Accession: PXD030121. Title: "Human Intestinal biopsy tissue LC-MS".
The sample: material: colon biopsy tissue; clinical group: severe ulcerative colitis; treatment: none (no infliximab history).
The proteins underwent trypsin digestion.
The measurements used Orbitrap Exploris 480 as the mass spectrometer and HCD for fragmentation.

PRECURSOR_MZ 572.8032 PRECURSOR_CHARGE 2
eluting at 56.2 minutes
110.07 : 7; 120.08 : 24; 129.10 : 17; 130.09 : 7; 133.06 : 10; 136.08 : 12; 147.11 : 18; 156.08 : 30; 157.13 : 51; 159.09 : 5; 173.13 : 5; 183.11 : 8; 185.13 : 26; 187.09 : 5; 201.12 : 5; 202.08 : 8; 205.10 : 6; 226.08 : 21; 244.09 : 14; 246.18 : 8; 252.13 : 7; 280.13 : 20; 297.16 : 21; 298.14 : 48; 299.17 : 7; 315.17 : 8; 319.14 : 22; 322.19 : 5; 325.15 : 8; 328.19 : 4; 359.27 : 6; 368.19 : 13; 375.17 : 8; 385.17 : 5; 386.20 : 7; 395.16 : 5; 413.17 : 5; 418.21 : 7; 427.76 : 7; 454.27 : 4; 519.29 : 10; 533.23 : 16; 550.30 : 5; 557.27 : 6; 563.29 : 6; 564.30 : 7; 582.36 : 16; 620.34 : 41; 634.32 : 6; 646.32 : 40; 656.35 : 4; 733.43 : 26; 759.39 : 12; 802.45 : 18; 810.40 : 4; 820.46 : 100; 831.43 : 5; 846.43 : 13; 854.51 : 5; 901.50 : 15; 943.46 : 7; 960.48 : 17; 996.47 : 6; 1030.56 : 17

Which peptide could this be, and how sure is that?
ALNSIIDVYH - 0.99

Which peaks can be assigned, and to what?
y(1) 156.08; y(2) 319.14; y(3) 418.21; y(4) 533.23; y(5) 646.32; y(6) 759.39; y(7) 846.43; y(8) 960.48; b(2) 185.13; b(3) 299.17; b(4) 386.20; y(8)-NH3 943.46; b(4)-H2O 368.19; a(2) 157.13; internal LNS-H2O 297.16; internal LNS 315.17; internal IDV 328.19; imm H 110.07; imm Y 136.08